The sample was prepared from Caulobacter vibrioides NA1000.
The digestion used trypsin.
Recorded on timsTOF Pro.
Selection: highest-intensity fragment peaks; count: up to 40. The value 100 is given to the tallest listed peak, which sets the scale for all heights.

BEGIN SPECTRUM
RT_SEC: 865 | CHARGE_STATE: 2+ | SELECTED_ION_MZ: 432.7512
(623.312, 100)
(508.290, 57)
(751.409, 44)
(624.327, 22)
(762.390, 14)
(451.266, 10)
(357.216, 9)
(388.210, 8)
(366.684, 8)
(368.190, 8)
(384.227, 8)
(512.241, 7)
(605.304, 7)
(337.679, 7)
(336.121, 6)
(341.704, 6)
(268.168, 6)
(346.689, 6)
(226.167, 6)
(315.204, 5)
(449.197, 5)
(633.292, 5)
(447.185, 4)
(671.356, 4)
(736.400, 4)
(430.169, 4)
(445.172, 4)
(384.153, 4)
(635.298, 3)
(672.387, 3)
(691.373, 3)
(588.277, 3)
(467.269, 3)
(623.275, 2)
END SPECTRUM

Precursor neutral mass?
863.488 Da; that is (m/z − 1.00728) times 2.

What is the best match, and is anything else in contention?
LKDGYLR
ID confidence: 99%

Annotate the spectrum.
451.266: y3
508.290: y4
623.312: y5
751.409: y6
357.216: b3
605.304: y5-18
336.121: int DGY

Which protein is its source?
Polysaccharide export protein (CCNA_00168, A0A0H3C4L8), residues 105 to 111.

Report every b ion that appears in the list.
b3.

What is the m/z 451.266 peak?
m/z 451.266 is y3: the last 3 residues (YLR), charge 1+.

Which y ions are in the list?
y3, y4, y5 and y6.